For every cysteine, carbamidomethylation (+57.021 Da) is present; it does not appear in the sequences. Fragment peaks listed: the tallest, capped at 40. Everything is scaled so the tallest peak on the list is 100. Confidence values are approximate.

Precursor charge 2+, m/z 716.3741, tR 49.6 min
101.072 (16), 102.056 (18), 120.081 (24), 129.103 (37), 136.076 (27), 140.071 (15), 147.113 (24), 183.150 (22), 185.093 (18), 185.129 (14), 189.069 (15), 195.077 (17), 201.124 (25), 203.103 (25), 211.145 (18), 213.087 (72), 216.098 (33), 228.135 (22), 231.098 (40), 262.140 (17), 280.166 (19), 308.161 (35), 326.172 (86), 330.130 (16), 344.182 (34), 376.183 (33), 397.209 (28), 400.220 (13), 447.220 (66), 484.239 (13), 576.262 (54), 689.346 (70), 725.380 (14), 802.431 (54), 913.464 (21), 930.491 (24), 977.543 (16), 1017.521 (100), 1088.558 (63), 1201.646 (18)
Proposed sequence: ETLASQLLEANDK (0.99)
Mods: none; Matched intensity: 77%; Bonds covered: 11 of 12; Observed mass: 1430.734 Da
Marked peaks: 101.072 -> Q immonium, 102.056 -> a1, 129.103 -> y1-H2O, 147.113 -> y1, 185.129 -> internal LA, 203.103 -> a2, 213.087 -> b2-H2O, 216.098 -> internal SQ, 231.098 -> b2, 262.140 -> y2, 326.172 -> b3-H2O, 344.182 -> b3, 376.183 -> y3, 397.209 -> b4-H2O, 400.220 -> internal LASQ, 447.220 -> y4, 484.239 -> b5-H2O, 576.262 -> y5, 689.346 -> y6, 725.380 -> b7-H2O, 802.431 -> y7, 913.464 -> y8-NH3, 930.491 -> y8, 1017.521 -> y9, 1088.558 -> y10, 1201.646 -> y11

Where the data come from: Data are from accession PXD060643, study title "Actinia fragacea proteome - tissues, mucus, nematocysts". The sample material stems from Actinia fragacea. Recorded for this sample: extract: SDT buffer protein extract, trypsin digest. Proteins were proteolysed with trypsin. The mass spectrometer used was Q Exactive HF, with HCD as the fragmentation method.